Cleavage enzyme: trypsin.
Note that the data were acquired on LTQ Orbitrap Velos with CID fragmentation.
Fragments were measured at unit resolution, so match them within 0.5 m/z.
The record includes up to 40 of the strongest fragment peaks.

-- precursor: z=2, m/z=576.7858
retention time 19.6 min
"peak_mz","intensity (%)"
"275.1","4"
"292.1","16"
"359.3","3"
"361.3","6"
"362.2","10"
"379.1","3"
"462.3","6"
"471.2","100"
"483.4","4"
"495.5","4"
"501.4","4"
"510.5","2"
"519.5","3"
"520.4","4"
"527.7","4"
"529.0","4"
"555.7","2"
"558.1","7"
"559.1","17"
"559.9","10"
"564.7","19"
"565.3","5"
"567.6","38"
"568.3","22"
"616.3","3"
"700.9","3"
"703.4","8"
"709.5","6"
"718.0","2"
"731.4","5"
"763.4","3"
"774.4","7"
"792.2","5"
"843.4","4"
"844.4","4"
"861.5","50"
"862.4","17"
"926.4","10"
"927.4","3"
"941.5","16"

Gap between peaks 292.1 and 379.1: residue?
The observed gap, 87.0, agrees with the residue mass of serine (S), 87.0.

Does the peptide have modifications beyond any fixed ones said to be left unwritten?
No.

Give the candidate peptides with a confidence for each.
YQSASDAAIAR [confident]

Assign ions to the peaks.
{"y(9)+": 861.5, "parent-H2O++": 567.6, "y(9)+ 13C": 862.4, "b(2)+": 292.1, "b(3)-NH3+": 362.2, "y(7)+": 703.4, "y(8)+": 774.4, "b(3)-H2O+": 361.3, "y(5)+": 501.4, "b(2)-NH3+": 275.1, "y(9)-H2O+": 843.4, "y(6)+": 616.3, "y(3)+": 359.3, "b(3)+": 379.1}

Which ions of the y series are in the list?
y3, y5, y6, y7, y8 and y9.

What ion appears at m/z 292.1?
m/z 292.1 represents b(2)+, namely the first 2 residues (YQ), charge 1+.